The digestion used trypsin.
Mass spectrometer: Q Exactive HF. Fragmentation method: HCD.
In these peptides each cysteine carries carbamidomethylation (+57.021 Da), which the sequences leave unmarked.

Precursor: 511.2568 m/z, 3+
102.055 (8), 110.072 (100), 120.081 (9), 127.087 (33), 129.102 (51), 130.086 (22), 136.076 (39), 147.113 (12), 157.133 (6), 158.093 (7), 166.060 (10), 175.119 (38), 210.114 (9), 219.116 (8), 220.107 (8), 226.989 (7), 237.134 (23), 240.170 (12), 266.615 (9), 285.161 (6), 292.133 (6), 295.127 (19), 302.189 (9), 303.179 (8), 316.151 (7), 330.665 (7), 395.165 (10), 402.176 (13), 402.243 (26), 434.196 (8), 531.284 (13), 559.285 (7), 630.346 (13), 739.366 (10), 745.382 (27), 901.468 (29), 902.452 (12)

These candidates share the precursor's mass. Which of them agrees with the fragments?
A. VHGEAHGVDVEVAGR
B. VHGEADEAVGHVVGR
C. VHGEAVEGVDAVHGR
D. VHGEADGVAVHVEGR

Selected: A, VHGEAHGVDVEVAGR.

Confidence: 99%
Peak labels: 102.055 is imm E, 110.072 is imm H, 158.093 is y1-NH3, 175.119 is y1, 237.134 is b2, 303.179 is y3, 316.151 is b6^2, 395.165 is internal-HGEA, 402.243 is y4, 531.284 is y5, 630.346 is y6, 745.382 is y7, 901.468 is y9